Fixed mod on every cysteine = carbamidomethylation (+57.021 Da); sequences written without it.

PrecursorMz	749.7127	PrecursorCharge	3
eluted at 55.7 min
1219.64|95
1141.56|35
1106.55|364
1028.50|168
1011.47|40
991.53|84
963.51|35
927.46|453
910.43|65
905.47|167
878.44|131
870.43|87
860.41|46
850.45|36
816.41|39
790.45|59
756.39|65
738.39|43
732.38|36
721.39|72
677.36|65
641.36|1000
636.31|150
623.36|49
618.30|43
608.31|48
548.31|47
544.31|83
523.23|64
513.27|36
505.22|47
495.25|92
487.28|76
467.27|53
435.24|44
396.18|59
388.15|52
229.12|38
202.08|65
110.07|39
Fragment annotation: 487.28 [y5]; 544.31 [y6 +G]; 641.36 [y7 +P]; 756.39 [y8 +D]; 870.43 [y9 +N]; 927.46 [y10 +G]; 1028.50 [y11 +T]; 1141.56 [y12 +L]; 202.08 [b2 +SN]; 523.23 [b5 +PSH]; 636.31 [b6 +L]; 878.44 [b8 +IE]; 991.53 [b9 +L]; 1106.55 [b10 +D]; 1219.64 [b11 +L]; 623.36 [y7-H2O]; 738.39 [y8-H2O]; 910.43 [y10-NH3]; 1011.47 [y11-NH3]; 505.22 [b5-H2O]; 618.30 [b6-H2O]; 732.38 [b7-NH3]; 860.41 [b8-H2O]; 229.12 [int(LD)]; 388.15 [int(TGND)]; 495.25 [int(PGPSGV)]; 677.36 [int(PSHLIE)]; 110.07 [imm. H]
Candidates:
  SNPSHLIELDLTGNDPGPSGVK (confidence 0.50)
  SNPSHLIELDITGNDPGPSGVK (confidence 0.50)
The sequence fits with Ile and with Leu.
Observed mass: 2246.116 Da

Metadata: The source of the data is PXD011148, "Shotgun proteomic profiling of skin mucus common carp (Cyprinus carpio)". Taxon: Cyprinus carpio. Sample conditions: material: skin mucus; treatment: Ichthyophthirius multifiliis exposure by cohabitation; time: 1 day post-exposure; group: exposed 1 day. Digestion protease: trypsin. Measurements were performed with TripleTOF 5600 as the instrument.